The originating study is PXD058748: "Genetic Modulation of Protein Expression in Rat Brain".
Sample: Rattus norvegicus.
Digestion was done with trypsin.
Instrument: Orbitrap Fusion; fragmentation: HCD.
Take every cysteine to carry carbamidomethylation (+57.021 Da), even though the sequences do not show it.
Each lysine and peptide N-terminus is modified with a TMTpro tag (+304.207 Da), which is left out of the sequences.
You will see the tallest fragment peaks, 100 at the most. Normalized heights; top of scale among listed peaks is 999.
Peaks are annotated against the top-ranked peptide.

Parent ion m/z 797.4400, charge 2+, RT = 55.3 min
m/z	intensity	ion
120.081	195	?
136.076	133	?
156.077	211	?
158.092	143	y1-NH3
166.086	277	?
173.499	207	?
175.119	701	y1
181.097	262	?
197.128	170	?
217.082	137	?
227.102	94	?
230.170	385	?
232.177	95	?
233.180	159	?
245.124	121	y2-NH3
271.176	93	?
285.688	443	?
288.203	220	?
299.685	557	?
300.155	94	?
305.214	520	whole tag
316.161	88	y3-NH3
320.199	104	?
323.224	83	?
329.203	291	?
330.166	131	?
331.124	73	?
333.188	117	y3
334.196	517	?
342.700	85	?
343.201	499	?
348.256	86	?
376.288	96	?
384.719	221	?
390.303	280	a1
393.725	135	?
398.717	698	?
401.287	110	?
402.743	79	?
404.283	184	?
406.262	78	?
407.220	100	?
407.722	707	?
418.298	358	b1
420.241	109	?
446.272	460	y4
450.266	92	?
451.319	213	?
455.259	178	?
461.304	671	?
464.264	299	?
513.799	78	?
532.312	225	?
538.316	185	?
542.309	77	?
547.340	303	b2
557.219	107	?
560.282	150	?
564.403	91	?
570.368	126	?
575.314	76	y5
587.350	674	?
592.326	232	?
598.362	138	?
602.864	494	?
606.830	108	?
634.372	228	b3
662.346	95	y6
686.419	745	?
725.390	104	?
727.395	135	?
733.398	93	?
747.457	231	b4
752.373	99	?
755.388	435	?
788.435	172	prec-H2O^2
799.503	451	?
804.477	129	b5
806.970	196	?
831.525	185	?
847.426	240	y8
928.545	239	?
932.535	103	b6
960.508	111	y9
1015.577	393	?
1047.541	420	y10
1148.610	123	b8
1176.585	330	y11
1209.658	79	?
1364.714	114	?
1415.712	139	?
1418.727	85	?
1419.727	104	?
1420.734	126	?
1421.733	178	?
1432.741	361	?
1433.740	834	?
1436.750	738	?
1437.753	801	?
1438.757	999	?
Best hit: LESLGQSELASR - confident
Mods: only the fixed ones
Monoisotopic mass: 1592.8694 Da
Error: -2.5 ppm
Protein match: Maspardin (Spg21, Q5XIC4)
Location: 188-199
Taxon: Rattus norvegicus
Measured neutral mass: 1592.865 Da
Stretches of unproven order: A10-S11